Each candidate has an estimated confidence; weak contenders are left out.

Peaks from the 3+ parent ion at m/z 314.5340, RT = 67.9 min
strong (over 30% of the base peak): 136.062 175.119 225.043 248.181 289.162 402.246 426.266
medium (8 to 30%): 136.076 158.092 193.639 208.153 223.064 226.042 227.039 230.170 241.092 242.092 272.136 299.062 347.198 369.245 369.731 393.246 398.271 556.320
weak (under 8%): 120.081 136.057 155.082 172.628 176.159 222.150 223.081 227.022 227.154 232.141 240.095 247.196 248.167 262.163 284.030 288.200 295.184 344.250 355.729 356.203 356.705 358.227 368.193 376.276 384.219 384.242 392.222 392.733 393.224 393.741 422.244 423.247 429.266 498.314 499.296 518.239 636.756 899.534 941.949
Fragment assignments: 155.082: int(GP) | 158.092: y1-NH3+ | 175.119: y1+ | 193.639: b1++ | 222.150: b2++ | 230.170: cleaved tag | 232.141: y2+ | 262.163: b3-NH3++ | 272.136: y3-NH3+ | 289.162: y3+ | 355.729: b5++ | 384.242: b6++ | 402.246: y4+ | 426.266: b2-NH3+ | 499.296: y5+ | 556.320: y6+
Suggested sequence: [TMT6plex]-RGPLGGR
Certainty: very strong, 99%
Modifications: a TMT 6/10/11-plex tag on the N-terminus
Molecular formula: C37[13C]4H73N14[15N]O10
Calculated monoisotopic mass: 940.5769 Da
Cleavages seen: 6 of 6
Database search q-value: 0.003
Organism: Homo sapiens

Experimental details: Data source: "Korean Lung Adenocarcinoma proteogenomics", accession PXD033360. The sample is from Homo sapiens. The sample: material: lung tissue; clinical group: never-smoker lung adenocarcinoma without EGFR or ALK alteration; extract: tryptic peptides, high-pH reversed-phase fraction, global proteome; fraction: 21. Cleaved with trypsin. Peptides were fragmented with HCD and the spectra were recorded on Q Exactive.